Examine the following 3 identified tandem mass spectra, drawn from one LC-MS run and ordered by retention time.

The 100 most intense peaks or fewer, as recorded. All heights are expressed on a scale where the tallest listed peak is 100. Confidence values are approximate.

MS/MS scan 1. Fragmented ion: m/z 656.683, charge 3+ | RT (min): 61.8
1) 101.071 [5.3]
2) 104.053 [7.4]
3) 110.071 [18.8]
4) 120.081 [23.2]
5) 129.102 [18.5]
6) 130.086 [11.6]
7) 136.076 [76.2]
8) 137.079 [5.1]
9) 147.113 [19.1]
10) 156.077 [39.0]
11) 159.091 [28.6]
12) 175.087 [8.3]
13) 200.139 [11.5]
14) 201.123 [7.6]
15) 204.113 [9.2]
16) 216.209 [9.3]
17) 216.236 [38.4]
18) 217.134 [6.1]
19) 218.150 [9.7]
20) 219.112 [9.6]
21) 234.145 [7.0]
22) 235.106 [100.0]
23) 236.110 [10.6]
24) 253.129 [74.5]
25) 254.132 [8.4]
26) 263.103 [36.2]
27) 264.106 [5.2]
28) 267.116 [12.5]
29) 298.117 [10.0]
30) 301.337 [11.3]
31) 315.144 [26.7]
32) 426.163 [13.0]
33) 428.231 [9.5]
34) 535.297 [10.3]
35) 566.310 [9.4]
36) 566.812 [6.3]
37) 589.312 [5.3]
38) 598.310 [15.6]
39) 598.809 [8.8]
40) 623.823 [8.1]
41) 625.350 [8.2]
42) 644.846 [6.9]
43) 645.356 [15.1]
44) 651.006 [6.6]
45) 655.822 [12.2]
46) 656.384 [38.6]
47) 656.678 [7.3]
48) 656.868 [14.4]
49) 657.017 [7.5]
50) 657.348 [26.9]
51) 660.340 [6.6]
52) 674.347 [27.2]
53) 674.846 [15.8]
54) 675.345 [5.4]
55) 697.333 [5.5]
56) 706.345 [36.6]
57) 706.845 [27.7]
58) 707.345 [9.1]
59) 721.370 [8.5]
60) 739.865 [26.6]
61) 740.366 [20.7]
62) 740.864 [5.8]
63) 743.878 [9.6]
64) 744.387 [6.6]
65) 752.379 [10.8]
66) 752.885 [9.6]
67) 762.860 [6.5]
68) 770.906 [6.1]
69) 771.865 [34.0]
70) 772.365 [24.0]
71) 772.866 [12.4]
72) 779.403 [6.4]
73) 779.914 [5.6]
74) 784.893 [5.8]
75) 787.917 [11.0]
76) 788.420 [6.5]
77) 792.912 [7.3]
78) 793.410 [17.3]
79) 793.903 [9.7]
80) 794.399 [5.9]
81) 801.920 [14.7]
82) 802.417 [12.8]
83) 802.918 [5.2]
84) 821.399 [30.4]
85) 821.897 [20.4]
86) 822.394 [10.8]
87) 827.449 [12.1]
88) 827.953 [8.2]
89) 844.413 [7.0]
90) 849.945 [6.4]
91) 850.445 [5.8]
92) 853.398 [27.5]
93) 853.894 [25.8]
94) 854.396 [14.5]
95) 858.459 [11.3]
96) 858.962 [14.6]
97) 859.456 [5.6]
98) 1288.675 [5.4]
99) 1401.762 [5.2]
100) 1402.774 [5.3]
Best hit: WQIVHFHRSGAPSVLPH
Est. probability: 0.99
Annotated peaks: 101.071 -> immonium Q | 110.071 -> immonium H | 120.081 -> immonium F | 156.077 -> y1 | 159.091 -> immonium W | 253.129 -> y2 | 254.132 -> y2 isotope | 298.117 -> b2-NH3 | 315.144 -> b2 | 428.231 -> b3 | 651.006 -> prec-NH3³⁺ | 656.678 -> prec³⁺ | 657.017 -> prec³⁺ isotope | 660.340 -> b11²⁺ | 721.370 -> y13²⁺ | 743.878 -> b13-NH3²⁺ | 752.379 -> b13²⁺ | 752.885 -> b13²⁺ isotope | 770.906 -> y14²⁺ | 792.912 -> b14-H2O²⁺ | 793.410 -> b6-H2O | 801.920 -> b14²⁺ | 802.417 -> b14²⁺ isotope | 802.918 -> b14²⁺ 2nd isotope | 827.449 -> y15²⁺ | 827.953 -> y15²⁺ isotope | 849.945 -> b15-NH3²⁺ | 850.445 -> b15-NH3²⁺ isotope | 858.459 -> b15²⁺ | 858.962 -> b15²⁺ isotope | 859.456 -> b15²⁺ 2nd isotope

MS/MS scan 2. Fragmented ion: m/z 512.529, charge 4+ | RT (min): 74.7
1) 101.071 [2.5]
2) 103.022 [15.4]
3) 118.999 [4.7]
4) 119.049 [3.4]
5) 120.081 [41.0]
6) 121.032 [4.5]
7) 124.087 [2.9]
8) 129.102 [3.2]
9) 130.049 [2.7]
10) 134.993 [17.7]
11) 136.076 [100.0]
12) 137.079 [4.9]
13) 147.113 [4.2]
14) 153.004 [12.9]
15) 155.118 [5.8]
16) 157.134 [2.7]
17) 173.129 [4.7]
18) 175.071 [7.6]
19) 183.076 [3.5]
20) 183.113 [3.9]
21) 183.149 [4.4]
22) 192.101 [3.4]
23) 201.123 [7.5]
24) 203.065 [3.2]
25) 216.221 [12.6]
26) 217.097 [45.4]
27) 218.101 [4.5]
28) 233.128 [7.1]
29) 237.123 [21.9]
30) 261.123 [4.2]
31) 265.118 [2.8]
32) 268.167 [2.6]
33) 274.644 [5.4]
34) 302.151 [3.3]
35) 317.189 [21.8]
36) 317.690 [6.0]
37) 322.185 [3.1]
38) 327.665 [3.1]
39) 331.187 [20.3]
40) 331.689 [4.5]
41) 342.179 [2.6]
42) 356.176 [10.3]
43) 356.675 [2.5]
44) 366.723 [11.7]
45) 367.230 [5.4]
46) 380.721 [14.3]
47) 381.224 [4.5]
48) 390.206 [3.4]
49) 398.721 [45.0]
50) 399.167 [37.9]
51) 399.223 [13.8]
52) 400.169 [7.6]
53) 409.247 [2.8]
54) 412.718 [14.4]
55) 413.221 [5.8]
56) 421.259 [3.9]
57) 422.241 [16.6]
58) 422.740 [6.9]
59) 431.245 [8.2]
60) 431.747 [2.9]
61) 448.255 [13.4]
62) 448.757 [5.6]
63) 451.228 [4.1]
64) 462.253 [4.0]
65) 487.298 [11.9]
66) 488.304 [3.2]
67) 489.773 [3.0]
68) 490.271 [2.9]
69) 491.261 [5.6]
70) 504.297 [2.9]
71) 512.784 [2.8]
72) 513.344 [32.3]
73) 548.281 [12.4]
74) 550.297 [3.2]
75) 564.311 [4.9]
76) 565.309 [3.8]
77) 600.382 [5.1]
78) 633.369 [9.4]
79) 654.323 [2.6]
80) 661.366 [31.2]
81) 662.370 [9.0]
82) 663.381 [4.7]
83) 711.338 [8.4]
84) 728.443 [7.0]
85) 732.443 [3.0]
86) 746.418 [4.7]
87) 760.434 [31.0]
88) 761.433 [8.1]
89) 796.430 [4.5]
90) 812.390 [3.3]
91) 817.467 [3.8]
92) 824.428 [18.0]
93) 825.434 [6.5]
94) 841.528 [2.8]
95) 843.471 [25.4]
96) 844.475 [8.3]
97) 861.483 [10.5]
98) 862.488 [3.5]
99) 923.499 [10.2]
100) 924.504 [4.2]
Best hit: DSSGRQLSEVFIQLPSRK
Est. probability: 0.90
Annotated peaks: 101.071 -> immonium Q | 120.081 -> immonium F | 129.102 -> y1-H2O | 147.113 -> y1 | 175.071 -> a2 | 203.065 -> b2 | 487.298 -> y4 | 488.304 -> y4 isotope | 600.382 -> y5 | 728.443 -> y6 | 841.528 -> y7

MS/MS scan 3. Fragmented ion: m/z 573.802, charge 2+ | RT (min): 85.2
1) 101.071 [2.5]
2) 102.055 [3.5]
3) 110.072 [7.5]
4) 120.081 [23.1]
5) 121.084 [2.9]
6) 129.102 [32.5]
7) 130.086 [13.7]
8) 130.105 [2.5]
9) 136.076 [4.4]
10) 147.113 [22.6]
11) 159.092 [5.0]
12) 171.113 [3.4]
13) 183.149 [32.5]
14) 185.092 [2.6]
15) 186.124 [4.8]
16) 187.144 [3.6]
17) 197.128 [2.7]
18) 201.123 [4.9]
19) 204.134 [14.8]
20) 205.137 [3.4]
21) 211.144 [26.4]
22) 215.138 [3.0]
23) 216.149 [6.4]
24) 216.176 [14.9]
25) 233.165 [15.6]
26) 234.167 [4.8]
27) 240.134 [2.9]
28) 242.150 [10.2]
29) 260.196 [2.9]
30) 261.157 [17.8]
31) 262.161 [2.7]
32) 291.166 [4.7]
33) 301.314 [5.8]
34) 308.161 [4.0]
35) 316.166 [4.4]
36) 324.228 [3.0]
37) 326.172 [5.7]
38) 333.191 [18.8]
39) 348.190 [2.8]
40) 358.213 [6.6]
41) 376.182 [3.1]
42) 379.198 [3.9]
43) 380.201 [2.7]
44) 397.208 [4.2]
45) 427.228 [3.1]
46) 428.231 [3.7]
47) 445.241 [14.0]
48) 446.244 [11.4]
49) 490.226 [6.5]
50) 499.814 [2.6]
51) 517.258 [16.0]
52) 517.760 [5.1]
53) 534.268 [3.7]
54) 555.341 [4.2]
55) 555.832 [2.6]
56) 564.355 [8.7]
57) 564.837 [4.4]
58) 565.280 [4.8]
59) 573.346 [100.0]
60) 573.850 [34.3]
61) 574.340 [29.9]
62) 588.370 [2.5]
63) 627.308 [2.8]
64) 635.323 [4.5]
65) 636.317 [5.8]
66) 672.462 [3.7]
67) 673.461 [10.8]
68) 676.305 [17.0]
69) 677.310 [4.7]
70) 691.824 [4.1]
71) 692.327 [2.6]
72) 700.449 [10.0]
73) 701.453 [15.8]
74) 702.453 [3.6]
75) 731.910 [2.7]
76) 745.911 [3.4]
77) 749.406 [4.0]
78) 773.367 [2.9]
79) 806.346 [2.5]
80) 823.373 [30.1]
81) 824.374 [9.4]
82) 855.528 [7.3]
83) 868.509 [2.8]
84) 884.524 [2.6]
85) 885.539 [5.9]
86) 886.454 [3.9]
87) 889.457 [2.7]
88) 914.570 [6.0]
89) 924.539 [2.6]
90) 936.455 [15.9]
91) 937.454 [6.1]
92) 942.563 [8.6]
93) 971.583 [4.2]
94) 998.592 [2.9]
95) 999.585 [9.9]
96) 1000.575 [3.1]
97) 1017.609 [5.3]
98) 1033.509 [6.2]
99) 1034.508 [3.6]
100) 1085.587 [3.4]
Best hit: LPLFWNDNK
Est. probability: 0.99
Annotated peaks: 120.081 -> immonium F | 121.084 -> immonium F isotope | 129.102 -> y1-H2O | 130.086 -> y1-NH3 | 130.105 -> y1-H2O isotope | 147.113 -> y1 | 159.092 -> immonium W | 183.149 -> a2 | 211.144 -> b2 | 261.157 -> y2 | 262.161 -> y2 isotope | 324.228 -> b3 | 358.213 -> internal-PLF | 376.182 -> y3 | 490.226 -> y4 | 517.258 -> y8²⁺ | 517.760 -> y8²⁺ isotope | 676.305 -> y5 | 677.310 -> y5 isotope | 806.346 -> y6-NH3 | 823.373 -> y6 | 824.374 -> y6 isotope | 936.455 -> y7 | 937.454 -> y7 isotope | 1033.509 -> y8 | 1034.508 -> y8 isotope

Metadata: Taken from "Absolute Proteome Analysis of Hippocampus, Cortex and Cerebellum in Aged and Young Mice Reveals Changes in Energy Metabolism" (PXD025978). Organism(s): Mus musculus. Recorded for this sample: strain: C57BL/10J; extract: SDS lysate, MED FASP LysC and trypsin digest. Proteins were subjected to digestion with trypsin. Data were collected with HCD fragmentation on Q Exactive HF.